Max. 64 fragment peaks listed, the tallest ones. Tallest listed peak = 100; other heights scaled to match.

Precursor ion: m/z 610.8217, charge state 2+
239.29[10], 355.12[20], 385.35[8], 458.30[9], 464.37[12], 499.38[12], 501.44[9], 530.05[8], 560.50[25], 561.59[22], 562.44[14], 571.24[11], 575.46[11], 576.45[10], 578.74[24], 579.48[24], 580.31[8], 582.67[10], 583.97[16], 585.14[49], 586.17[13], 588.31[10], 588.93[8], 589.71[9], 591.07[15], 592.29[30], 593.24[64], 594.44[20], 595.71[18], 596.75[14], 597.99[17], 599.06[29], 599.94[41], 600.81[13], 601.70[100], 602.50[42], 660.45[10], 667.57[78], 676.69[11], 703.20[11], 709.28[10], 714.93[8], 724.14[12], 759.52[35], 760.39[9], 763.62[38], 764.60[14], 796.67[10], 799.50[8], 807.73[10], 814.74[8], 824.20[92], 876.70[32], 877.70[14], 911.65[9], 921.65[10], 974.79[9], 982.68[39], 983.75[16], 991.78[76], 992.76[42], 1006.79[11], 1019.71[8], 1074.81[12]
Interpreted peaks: 458.30 b4, 560.50 y10 2+, 601.70 p-H2O 2+, 660.45 b6, 676.69 y6, 763.62 y7, 764.60 y7 iso1, 876.70 y8, 877.70 y8 iso1, 991.78 y9, 992.76 y9 iso1, 1074.81 b10
ID: TKDLSDAELTK
ID confidence: 99%
Other candidates: none in contention
Theoretical neutral mass: 1219.6296 Da
Intensity explained: 27%
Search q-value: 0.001
Neutral mass: 1219.629 Da
Residues the ladder does not order: A7-T10

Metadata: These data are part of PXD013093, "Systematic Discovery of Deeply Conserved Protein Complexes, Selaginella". Organism: Selaginella moellendorffii. Experimental condition: run type: fraction series; material: green tissue; extract: native protein extract, size exclusion chromatography; fraction: SEC fraction 04. Proteins were subjected to digestion with trypsin. Instrument | Orbitrap Fusion Lumos. Expect fragment mass errors of up to 0.5 m/z.